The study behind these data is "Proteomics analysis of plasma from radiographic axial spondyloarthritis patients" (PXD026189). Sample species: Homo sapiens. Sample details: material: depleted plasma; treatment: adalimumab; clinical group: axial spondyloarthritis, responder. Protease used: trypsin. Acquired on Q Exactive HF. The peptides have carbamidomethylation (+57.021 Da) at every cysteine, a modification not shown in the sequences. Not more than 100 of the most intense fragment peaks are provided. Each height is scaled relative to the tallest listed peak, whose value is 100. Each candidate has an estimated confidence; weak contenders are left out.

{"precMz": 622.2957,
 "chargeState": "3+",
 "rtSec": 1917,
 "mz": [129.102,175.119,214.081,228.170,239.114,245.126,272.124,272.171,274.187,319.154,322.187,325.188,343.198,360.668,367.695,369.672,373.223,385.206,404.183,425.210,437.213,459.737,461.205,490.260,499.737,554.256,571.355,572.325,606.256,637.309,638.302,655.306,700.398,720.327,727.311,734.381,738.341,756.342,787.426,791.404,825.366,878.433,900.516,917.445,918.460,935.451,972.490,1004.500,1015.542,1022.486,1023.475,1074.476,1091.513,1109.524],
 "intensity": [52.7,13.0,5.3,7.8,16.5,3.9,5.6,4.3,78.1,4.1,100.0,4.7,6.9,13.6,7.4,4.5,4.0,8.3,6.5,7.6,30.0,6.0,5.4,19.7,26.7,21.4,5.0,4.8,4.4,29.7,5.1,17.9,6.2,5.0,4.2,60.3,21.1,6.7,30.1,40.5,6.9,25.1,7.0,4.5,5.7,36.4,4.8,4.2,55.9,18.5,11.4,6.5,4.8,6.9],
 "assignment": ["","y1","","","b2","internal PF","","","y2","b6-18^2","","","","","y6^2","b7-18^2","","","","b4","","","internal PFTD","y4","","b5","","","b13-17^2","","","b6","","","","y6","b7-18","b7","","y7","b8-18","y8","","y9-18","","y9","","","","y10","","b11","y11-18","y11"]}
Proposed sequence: HTSVQ(+0.98)TTSSGSGPFTDVR
Conf.: 98%
Modifications: deamidation on Q5
Molecular formula: C77H121N23O31
Calculated monoisotopic mass: 1863.8599 Da
Error: +2.9 ppm
Intensity explained: 49%
Cleavages seen: 13 of 17